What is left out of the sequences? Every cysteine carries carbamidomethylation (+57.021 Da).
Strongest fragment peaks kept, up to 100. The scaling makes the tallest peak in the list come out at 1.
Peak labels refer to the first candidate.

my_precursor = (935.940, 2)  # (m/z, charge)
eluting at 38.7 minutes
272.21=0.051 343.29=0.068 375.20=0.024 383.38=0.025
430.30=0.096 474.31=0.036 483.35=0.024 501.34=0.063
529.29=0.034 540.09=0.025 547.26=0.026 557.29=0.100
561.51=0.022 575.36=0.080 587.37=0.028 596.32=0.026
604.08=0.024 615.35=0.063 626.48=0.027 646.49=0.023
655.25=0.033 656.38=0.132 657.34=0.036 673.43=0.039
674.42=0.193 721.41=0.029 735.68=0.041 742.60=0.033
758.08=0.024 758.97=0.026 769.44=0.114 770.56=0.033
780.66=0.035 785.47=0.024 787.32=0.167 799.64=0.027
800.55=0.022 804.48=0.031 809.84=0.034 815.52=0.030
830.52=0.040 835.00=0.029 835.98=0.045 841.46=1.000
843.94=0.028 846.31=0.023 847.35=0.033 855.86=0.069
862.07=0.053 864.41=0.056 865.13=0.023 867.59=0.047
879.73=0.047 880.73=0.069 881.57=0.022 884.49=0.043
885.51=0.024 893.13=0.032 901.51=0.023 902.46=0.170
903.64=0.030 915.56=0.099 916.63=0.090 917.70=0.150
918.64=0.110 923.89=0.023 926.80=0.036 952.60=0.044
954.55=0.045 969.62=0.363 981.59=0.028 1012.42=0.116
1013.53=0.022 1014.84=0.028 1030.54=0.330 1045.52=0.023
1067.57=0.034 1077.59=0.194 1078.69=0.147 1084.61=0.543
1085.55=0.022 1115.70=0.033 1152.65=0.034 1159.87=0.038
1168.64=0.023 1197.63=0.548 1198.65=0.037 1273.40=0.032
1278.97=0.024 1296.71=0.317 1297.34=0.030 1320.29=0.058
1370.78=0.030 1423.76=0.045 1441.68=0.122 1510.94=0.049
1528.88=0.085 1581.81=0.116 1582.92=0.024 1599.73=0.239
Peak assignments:
mz,ion
841.46,y(8)
1197.63,y(11)
1084.61,y(10)
969.62,y(9)
1030.54,b(9)
1296.71,y(12)
1599.73,b(15)
674.42,b(6)
902.46,b(8)
787.32,b(7)
656.38,b(6)-H2O
1441.68,b(13)
1581.81,b(15)-H2O
1012.42,b(9)-H2O
769.44,b(7)-H2O
557.29,b(5)-H2O
430.30,y(4)
1528.88,b(14)
575.36,b(5)
615.35,y(6)
501.34,y(5)
272.21,y(2)
1423.76,b(13)-H2O
835.98,y(15)++
884.49,b(8)-H2O
1198.65,y(11) 13C
657.34,b(6)-H2O 13C
1067.57,y(10)-NH3
770.56,b(7)-H2O 13C
903.64,b(8) 13C
1370.78,b(12)
547.26,a(5)
483.35,y(5)-H2O
1582.92,b(15)-H2O 13C
885.51,b(8)-H2O 13C
1085.55,y(10) 13C
Best match: SLCDVVLDQPENASAPR [fairly confident]
Modifications: only the fixed ones
Chemical formula: C77H127N23O29S
Calculated monoisotopic mass: 1869.8891 Da
Neutral mass: 1869.865 Da
Order not shown by the fragments: S1-L2, C3-V5, P10-E11, P16-R17

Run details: The sample was prepared from Bacillus subtilis subsp. subtilis str. 168. Experimental condition: strain: 168 trp+; material: cells (intracellular proteins); extract: Arg-C digest; method: LTQ Orbitrap Elite, CID. The method of fragmentation was CID. The fragment scans are low resolution (about ±0.5 m/z).